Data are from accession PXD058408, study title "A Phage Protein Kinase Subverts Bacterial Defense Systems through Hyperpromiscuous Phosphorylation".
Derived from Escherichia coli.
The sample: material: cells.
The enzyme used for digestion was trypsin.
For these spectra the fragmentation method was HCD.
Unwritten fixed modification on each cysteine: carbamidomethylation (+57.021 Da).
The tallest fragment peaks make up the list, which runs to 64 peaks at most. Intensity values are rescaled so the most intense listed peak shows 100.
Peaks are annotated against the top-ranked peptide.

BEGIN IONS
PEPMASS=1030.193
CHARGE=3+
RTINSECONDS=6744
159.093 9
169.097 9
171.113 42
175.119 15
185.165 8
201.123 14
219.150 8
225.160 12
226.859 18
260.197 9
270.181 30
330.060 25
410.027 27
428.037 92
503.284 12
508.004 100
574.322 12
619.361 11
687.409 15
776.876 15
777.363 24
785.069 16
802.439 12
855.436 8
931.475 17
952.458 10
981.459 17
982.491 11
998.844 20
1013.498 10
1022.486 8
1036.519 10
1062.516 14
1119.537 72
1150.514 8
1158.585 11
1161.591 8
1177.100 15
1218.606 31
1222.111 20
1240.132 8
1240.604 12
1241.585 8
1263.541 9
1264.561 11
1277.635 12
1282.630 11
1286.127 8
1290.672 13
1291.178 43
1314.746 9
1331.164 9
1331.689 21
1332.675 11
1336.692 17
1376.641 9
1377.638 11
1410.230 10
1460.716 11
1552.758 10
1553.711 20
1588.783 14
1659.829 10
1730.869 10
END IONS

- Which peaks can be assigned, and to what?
  260.197  y2
503.284  y4
574.322  y5
687.409  y6
802.439  y7
931.475  y8
1062.516  y9
1119.537  y10
1218.606  y11
1331.689  y12
1588.783  y15
1659.829  y16
1730.869  y17
1222.111  y25++
171.113  b2
270.181  b3
1277.635  y26-NH3++

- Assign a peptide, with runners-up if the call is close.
  VAVFTQGANAEAAKAAGAELVGMEDLADQIK, firm, 99%

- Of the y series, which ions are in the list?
  y2, y4, y5, y6, y7, y8, y9, y10, y11, y12, y15, y16, y17 and y25.